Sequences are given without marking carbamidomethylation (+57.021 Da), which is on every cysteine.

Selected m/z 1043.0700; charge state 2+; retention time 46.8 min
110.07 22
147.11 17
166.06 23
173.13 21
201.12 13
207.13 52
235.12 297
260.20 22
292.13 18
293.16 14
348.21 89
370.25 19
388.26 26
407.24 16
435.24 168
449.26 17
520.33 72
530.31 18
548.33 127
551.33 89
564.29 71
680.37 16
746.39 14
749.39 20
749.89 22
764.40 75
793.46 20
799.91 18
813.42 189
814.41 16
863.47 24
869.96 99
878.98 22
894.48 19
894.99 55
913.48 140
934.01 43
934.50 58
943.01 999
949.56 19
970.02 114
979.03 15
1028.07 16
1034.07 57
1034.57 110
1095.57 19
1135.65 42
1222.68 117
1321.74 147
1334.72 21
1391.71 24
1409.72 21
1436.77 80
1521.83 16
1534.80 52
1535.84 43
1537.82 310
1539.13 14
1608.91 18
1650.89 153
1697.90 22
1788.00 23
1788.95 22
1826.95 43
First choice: SLPHITDVSWRLEYQIK (99%)
Mods: none | Elemental formula: C96H149N25O27 | Calculated mass: 2084.1055 Da | Mass error: +9.6 ppm | Share of listed intensity explained: 83%
Labelled peaks: 147.11 -> y1 | 260.20 -> y2 | 388.26 -> y3 | 551.33 -> y4 | 680.37 -> y5 | 793.46 -> y6 | 949.56 -> y7 | 1135.65 -> y8 | 1222.68 -> y9 | 1321.74 -> y10 | 1436.77 -> y11 | 1537.82 -> y12 | 1650.89 -> y13 | 894.48 -> y14++ | 943.01 -> y15++ | 201.12 -> b2 | 435.24 -> b4 | 548.33 -> b5 | 764.40 -> b7 | 863.47 -> b8 | 1534.80 -> b13 | 1697.90 -> b14 | 913.48 -> b15++ | 970.02 -> b16++ | 370.25 -> y3-H2O | 934.01 -> y15-H2O++ | 934.50 -> y15-NH3++ | 530.31 -> b5-H2O | 746.39 -> b7-H2O | 173.13 -> a2 | 407.24 -> a4 | 520.33 -> a5 | 1034.07 -> parent-H2O++ | 1034.57 -> parent-NH3++ | 207.13 -> int PH-CO | 235.12 -> int PH | 292.13 -> int YQ | 348.21 -> int LPH | 449.26 -> int PHIT | 564.29 -> int PHITD | 110.07 -> H immonium

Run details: Species sampled: Homo sapiens. The digestion used trypsin. The fragmentation method was HCD.